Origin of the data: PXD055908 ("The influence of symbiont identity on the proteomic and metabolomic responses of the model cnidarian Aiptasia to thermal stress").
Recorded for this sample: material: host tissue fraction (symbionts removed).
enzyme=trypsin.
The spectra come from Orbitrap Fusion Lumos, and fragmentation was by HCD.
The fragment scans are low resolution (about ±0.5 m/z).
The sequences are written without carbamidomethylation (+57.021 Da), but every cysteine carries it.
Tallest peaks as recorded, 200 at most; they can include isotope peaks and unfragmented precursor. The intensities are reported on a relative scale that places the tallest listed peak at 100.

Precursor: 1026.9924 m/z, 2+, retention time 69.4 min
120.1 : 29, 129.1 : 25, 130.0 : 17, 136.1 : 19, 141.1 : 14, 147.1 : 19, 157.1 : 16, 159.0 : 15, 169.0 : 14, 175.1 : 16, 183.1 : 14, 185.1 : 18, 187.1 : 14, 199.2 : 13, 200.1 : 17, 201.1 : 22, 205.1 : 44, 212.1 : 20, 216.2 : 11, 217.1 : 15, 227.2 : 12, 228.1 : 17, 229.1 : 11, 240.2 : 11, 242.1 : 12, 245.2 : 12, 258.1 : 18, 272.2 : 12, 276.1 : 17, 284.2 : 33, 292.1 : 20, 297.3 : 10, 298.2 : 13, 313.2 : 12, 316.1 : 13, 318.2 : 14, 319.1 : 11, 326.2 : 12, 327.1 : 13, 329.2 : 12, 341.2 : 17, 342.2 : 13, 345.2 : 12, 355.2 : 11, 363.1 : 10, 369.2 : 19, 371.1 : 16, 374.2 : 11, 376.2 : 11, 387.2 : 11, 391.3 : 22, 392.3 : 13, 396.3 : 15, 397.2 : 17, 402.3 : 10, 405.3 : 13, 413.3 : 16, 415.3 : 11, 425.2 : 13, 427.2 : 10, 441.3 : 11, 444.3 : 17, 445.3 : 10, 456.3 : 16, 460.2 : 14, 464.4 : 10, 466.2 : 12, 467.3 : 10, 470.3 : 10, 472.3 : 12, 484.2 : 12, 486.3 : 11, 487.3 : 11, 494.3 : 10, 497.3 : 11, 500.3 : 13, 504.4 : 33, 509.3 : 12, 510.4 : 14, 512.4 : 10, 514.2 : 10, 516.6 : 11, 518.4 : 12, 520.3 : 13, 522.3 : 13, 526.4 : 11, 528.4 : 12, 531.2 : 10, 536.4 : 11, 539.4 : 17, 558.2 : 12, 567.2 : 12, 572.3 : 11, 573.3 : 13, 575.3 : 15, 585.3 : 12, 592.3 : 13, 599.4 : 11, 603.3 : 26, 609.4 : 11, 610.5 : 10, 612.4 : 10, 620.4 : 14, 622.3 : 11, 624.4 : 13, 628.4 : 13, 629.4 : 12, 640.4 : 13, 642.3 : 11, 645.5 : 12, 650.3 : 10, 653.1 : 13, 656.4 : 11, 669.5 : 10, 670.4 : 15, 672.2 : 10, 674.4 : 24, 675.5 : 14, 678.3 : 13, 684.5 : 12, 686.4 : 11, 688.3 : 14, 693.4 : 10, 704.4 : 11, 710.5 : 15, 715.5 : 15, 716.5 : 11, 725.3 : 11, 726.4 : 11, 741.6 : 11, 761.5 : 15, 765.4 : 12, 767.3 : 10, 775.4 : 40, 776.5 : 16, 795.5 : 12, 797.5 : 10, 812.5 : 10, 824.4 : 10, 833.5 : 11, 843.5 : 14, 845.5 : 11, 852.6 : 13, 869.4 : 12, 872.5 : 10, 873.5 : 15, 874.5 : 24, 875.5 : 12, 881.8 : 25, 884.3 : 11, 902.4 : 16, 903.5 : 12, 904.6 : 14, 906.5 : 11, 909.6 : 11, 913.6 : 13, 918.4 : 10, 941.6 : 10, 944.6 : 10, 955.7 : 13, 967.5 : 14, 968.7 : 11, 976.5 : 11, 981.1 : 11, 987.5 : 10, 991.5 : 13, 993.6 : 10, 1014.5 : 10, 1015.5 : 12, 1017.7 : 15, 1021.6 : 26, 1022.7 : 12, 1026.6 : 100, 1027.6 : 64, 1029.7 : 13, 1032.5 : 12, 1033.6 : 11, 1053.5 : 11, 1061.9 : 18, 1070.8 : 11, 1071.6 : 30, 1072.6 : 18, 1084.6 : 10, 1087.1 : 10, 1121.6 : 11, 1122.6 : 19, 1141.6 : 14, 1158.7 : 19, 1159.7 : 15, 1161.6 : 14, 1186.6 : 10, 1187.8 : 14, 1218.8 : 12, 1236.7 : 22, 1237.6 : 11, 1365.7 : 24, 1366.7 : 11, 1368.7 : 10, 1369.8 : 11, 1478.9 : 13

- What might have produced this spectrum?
  M[Oxidation]GSPADIENTFVTAVIDEK (prob. 99%)

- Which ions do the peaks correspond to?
  imm F (120.1), y_1-H2O (129.1), y_1 (147.1), b_2 (205.1), y_2 (276.1), b_3 (292.1), b_4-H2O (371.1), y_3-NH3 (374.2), y_3 (391.3), b_5 (460.2), y_4-H2O (486.3), y_4 (504.4), b_6 (575.3), y_5 (603.3), y_6 (674.4), b_7 (688.3), y_7 (775.4), y_7+i (776.5), y_8 (874.5), y_8+i (875.5), y_9 (1021.6), y_9+i (1022.7), y_10 (1122.6), y_11 (1236.7), y_11+i (1237.6), y_12 (1365.7), y_12+i (1366.7), y_13 (1478.9)

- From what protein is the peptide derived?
  Multifunctional fusion protein (A0A913YAU2), residues 368 to 386.

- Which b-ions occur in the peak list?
  b2, b3, b5, b6 and b7.